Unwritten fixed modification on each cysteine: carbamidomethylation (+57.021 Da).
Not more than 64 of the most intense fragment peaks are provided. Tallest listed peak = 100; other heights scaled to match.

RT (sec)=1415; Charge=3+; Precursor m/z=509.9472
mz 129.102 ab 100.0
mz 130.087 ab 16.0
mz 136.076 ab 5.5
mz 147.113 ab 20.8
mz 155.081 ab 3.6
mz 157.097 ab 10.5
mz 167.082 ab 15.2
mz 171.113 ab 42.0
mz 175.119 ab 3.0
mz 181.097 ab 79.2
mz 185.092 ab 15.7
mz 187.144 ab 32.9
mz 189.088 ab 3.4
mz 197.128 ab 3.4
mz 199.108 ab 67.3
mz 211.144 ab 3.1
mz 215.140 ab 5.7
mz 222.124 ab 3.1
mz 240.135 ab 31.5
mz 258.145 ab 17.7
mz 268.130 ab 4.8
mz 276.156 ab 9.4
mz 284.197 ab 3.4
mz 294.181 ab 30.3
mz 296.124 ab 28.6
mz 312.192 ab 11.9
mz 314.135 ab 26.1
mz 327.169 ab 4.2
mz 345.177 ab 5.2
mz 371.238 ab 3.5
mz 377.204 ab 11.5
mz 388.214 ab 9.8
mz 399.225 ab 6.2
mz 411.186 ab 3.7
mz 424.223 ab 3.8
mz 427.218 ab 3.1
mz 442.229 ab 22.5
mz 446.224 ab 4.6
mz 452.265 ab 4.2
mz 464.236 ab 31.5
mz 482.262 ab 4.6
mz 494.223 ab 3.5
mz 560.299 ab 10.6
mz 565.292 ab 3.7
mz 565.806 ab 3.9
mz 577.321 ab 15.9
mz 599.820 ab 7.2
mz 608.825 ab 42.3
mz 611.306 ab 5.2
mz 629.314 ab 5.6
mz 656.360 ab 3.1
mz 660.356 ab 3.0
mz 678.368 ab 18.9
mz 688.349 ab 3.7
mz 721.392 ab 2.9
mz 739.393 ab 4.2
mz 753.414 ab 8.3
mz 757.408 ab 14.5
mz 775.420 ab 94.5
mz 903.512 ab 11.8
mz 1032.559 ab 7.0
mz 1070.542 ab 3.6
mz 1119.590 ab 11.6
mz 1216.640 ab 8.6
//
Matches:
1. PTIPSEKPTISTEK, probability 99%
Modifications: none
Chemical formula: C67H114N16O24
Calculated mass: 1526.8192 Da
Precursor error: +0.4 ppm
Bonds covered: 12 of 13
Observed mass: 1526.820 Da
Residues the ladder does not order: P1-T2
Explained peaks: 129.102 -> y1-18 | 775.420 -> y7 | 181.097 -> b2-18 | 199.108 -> b2 | 608.825 -> y11^2 | 171.113 -> a2 | 187.144 -> int(TI-28) | 464.236 -> y4 | 294.181 -> b3-18 | 296.124 -> int(PSE-18) | 314.135 -> int(PSE) | 442.229 -> int(PSEK) | 147.113 -> y1 | 678.368 -> y6 | 258.145 -> y2-18 | 130.087 -> y1-17 | 577.321 -> y5 | 185.092 -> int(PS) | 167.082 -> int(PS-18) | 757.408 -> y7-18 | 312.192 -> b3 | 903.512 -> y8 | 1119.590 -> y10 | 377.204 -> y3 | 560.299 -> y10^2 | 157.097 -> int(PS-28) | 388.214 -> y7^2 | 276.156 -> y2 | 1216.640 -> y11 | 753.414 -> b7 | 599.820 -> y11-18^2 | 1032.559 -> y9 | 399.225 -> int(TIPS) | 215.140 -> int(TI) | 629.314 -> int(PTISTE) | 345.177 -> int(SEK) | 446.224 -> y4-18 | 327.169 -> int(SEK-18) | 452.265 -> y8^2 | 197.128 -> int(TI-18) | 284.197 -> a3 | 189.088 -> int(ST) | 427.218 -> int(IPSE) | 211.144 -> int(IP) | 656.360 -> y12-18^2 | 660.356 -> y6-18

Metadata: Experimental condition: run type: standard. The fragments were produced by HCD. Origin: chemical peptide synthesis.